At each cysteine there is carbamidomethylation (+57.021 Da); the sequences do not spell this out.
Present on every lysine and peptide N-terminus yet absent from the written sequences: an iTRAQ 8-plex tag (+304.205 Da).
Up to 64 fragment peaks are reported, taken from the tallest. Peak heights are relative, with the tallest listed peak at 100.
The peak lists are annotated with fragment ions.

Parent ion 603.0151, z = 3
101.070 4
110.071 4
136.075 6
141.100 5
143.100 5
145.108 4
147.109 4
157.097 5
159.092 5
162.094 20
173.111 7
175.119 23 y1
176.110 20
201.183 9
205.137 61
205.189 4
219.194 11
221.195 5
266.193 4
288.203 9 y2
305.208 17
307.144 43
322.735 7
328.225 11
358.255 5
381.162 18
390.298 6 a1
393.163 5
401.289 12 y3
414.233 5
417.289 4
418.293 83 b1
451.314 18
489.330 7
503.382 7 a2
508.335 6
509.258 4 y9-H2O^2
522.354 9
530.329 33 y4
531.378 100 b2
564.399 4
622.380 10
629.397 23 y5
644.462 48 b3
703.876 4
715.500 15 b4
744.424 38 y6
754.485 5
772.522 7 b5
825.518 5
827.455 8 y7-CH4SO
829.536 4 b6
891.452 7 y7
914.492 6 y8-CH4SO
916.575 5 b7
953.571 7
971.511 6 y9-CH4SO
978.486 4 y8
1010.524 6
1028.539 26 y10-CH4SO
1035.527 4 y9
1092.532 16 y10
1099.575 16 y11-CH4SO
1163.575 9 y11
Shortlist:
  ILLAGGSM[Oxidation]DVELLR, probability 99%
Elemental formula: C72[13C]7H139N20[15N]O24S
Precursor error: +0.4 ppm
Intensity explained: 58%
Bond coverage: 13 of 13
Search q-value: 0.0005
Organism: Phaeodactylum tricornutum
Neutral mass: 1806.023 Da

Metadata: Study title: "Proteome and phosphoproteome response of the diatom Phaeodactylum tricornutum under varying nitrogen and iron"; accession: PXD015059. The sample under study is from Phaeodactylum tricornutum. Proteolytic enzyme: trypsin. Instrument for these spectra: LTQ Orbitrap Velos.